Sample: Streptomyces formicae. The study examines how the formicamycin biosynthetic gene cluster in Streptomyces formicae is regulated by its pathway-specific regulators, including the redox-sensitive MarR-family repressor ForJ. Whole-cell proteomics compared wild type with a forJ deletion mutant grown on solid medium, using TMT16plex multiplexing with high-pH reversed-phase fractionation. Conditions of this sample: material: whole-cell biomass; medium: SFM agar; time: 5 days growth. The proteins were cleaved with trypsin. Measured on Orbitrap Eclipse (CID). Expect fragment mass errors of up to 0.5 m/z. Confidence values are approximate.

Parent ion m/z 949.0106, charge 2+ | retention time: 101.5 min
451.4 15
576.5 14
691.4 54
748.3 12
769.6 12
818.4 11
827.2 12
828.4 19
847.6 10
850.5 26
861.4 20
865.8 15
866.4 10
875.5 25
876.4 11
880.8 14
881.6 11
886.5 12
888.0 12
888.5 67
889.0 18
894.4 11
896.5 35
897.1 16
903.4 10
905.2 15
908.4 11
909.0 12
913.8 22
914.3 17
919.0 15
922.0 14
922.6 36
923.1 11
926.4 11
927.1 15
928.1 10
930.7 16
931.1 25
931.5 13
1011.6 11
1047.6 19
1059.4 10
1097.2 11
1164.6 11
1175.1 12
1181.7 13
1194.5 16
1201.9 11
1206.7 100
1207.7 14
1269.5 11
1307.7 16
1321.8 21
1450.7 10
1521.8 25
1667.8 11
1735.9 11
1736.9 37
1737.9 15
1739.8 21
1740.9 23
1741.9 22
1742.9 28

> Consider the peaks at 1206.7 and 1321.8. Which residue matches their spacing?
Measured gap 115.1 versus residue mass 115.0: a match to aspartate (D).

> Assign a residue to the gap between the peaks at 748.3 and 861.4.
The spacing of 113.1 matches leucine or isoleucine (L/I), whose residue mass is 113.1.

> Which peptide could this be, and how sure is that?
[TMTpro]-AAEDGLWFITNLSR
Confidence: very strong

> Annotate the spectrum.
850.5: y_7; 1206.7: y_10; 1321.8: y_11; 1450.7: y_12; 1521.8: y_13; 576.5: b_3; 691.4: b_4; 748.3: b_5; 861.4: b_6; 1047.6: b_7; 1194.5: b_8; 1307.7: b_9; 1207.7: y_10 isotope